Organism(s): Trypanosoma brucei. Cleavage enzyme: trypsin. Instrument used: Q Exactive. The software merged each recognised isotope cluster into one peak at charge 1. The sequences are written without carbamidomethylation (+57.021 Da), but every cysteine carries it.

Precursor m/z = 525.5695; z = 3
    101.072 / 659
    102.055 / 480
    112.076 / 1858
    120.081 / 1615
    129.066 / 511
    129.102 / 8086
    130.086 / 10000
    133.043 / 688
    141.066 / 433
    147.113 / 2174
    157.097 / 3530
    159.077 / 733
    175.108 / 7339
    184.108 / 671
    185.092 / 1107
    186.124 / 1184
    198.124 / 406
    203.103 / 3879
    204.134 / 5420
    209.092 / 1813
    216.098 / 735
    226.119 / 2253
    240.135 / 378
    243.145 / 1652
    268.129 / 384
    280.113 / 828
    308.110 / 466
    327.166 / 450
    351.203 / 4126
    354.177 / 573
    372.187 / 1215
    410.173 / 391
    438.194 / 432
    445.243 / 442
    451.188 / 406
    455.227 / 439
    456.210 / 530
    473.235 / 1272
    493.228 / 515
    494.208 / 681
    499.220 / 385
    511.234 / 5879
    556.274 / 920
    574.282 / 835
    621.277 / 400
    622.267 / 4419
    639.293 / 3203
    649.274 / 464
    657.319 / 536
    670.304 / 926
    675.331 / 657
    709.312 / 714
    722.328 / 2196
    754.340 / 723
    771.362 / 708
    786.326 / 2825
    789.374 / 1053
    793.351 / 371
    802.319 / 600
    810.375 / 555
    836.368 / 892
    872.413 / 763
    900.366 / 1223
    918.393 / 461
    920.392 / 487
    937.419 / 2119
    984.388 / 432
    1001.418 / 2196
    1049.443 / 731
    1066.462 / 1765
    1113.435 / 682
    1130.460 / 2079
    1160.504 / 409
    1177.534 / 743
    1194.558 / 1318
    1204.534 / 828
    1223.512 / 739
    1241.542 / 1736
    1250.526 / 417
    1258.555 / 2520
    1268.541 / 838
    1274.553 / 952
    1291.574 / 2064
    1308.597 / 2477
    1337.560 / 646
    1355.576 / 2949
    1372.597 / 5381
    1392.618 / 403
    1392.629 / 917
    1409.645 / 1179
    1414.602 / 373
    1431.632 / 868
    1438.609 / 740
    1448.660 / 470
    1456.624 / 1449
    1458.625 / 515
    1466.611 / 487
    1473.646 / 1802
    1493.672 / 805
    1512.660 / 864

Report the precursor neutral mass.
1573.687 Da; that is (m/z − 1.00728) times 3.

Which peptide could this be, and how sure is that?
TTNKETNM[Oxidation]QCFGK (0.99)

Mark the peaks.
ion	m/z
Imm-Q	101.072
Imm-E	102.055
Imm-F	120.081
y1-H2O	129.102
y1-NH3	130.086
Imm-C(cam)	133.043
y1	147.113
a2	175.108
b2-H2O	185.092
y2-H2O	186.124
b2	203.103
y2	204.134
internal TN	216.098
internal NK	243.145
y3	351.203
internal NKE-H2O	354.177
internal NKE	372.187
b4	445.243
internal TNKE	473.235
y4-NH3	494.208
y4	511.234
b5-H2O	556.274
b5	574.282
y5-NH3	622.267
y5	639.293
b6-H2O	657.319
b6	675.331
y6-CH4SO	722.328
b7-H2O	771.362
y6	786.326
b7	789.374
y7-CH4SO	836.368
b8-CH4SO	872.413
y7	900.366
b8-H2O	918.393
y8-CH4SO	937.419
y8-NH3	984.388
y8	1001.418
y9-CH4SO	1066.462
y9-NH3	1113.435
y9	1130.460
b10-CH4SO	1160.504
y10-CH4SO	1194.558
y10	1258.555
y11-CH4SO	1308.597
y11-NH3	1355.576
y11	1372.597
y12-CH4SO	1409.645
y12-NH3	1456.624
y12	1473.646

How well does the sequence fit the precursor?
Error +0.1 ppm vs. calculated m/z 525.5694.